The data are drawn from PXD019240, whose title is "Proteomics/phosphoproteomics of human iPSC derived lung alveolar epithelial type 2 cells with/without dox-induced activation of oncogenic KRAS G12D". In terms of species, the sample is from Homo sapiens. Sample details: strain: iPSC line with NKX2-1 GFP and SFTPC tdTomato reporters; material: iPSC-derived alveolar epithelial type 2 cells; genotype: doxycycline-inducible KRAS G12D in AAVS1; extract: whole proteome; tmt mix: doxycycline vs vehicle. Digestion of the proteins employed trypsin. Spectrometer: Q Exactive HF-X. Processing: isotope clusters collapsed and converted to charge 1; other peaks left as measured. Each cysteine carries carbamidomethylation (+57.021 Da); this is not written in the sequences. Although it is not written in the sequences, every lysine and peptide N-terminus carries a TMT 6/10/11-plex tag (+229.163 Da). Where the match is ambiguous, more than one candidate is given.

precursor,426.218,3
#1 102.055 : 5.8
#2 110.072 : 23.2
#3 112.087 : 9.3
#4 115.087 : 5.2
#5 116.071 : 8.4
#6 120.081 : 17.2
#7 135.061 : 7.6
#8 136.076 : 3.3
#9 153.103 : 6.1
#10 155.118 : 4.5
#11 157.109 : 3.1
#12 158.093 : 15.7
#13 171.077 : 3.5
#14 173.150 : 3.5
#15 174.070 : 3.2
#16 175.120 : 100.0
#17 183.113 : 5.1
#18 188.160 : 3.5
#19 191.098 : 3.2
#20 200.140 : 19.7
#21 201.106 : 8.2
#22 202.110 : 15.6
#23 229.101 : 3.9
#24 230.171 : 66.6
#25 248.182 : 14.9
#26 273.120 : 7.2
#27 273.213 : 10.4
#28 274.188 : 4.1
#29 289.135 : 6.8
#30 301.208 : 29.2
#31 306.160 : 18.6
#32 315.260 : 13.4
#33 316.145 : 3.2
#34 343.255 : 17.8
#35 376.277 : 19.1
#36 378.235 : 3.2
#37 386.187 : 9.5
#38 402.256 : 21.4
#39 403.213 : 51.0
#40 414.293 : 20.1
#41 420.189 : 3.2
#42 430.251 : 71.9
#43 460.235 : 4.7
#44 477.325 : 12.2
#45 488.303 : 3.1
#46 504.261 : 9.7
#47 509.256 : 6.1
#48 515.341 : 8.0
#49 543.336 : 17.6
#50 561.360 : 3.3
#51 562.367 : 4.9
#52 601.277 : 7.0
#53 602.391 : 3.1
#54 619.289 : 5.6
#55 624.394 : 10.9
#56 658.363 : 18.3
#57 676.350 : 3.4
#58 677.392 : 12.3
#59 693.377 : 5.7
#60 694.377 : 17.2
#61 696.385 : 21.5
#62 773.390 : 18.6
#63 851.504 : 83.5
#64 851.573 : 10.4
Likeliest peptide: AELDDTPMR
Est. probability: 0.99
Modified residues: only the fixed ones; Explained intensity: 56%; Protein match: Splicing factor, proline- and glutamine-rich (SFPQ, P23246); Organism: Homo sapiens
Matched peaks:
175.120 y1
306.160 y2
403.213 y3
202.110 y3++
504.261 y4
619.289 y5
301.208 b1
430.251 b2
543.336 b3
658.363 b4
773.390 b5
157.109 y1-H2O
158.093 y1-NH3
289.135 y2-NH3
386.187 y3-NH3
601.277 y5-H2O
273.213 a1
402.256 a2
515.341 a3
201.106 internal PM-CO
229.101 internal PM
102.055 imm. E
112.087 imm. R-NH3
230.171 intact tag